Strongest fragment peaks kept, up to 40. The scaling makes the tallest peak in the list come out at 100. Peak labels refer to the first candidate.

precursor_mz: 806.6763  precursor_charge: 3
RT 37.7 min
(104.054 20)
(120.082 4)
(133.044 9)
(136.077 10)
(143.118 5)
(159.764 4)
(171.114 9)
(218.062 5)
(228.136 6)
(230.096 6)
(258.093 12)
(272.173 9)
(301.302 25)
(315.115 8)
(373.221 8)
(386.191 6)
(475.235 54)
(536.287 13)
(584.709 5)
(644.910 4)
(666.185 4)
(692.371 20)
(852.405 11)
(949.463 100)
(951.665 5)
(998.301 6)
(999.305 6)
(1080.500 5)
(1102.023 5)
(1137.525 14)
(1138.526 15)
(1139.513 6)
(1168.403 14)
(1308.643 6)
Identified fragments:
272.17,y2 +PR
373.22,y3 +T
536.29,y4 +Y
692.37,y6 +GV
852.41,y7 +C(cam)
949.46,y8 +P
475.24,y8 2+
1080.50,y9 +M
1137.53,y10 +G
218.06,b2 +GC(cam)
666.19,b6
998.30,b9 +TC(cam)A
1168.40,b11 +LG
143.12,internal-LG-CO
171.11,internal-LG
228.14,internal-GLG
230.10,internal-PC(cam)-CO
258.09,internal-PC(cam)
315.12,internal-PC(cam)G
104.05,imm(M)
133.04,imm(C(cam))
136.08,imm(Y)
999.31,b9 iso1
1138.53,y10 iso1
Candidates: {"GC(cam)GC(cam)C(cam)ATC(cam)ALGLGMPC(cam)GVYTPR": "99%"}
PTMs: carbamidomethylation on C2, carbamidomethylation on C4, carbamidomethylation on C5, carbamidomethylation on C8 and carbamidomethylation on C16
Intensity explained: 84%
Species: Homo sapiens

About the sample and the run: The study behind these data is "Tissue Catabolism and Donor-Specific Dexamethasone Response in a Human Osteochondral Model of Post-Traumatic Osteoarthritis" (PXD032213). Species sampled: Homo sapiens. The sample: material: explant culture medium; clinical group: normal (Collins grade 0-1); treatment: mechanical injury + TNF-alpha/IL-6/sIL-6R; dose: 60% strain impact; 25 ng/mL TNF-alpha + 50 ng/mL IL-6 + 250 ng/mL sIL-6R; time: pooled medium days 3-21; medium: low-glucose phenol red-free DMEM. Enzymatic digestion was performed using trypsin. Fragment spectra were generated by HCD and measured on Q Exactive HF-X.